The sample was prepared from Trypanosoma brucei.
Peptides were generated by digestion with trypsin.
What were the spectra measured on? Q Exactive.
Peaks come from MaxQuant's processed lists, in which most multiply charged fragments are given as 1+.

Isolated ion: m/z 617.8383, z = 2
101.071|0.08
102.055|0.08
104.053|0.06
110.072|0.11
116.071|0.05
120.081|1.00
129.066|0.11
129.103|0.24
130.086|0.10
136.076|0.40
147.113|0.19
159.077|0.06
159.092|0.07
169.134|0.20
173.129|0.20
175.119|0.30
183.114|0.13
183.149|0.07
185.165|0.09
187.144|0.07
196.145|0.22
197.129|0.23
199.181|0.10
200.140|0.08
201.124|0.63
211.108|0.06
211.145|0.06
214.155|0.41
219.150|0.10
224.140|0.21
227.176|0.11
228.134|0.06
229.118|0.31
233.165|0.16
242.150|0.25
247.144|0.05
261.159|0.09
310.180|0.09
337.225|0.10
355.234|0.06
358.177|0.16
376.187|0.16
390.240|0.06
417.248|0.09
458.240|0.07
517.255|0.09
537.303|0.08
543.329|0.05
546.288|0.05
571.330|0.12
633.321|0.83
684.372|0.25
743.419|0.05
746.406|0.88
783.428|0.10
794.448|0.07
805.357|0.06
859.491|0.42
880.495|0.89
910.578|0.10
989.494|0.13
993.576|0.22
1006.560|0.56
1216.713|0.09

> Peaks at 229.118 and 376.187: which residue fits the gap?
It works out to 147.069, which fits phenylalanine (F) (residue mass 147.068).

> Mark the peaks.
102.06 a1, 120.08 imm. F, 175.12 y1, 199.18 LL-CO internal, 201.12 a2, 211.11 b2-H2O, 219.15 VF-CO internal, 227.18 LL internal, 229.12 b2, 233.17 FL-CO internal, 247.14 VF internal, 261.16 FL internal, 358.18 b3-H2O, 376.19 b3, 417.25 y3, 546.29 y4, 633.32 y5, 746.41 y6, 859.49 y7, 1006.56 y8

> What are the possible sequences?
EVFLLSELER
Reliability: confident
Runners-up: n/a

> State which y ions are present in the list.
y1, y3, y4, y5, y6, y7 and y8.

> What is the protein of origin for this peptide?
CCDC81 HU domain-containing protein (Tb10.6k15.2870, Q38AJ1), residues 27 to 36.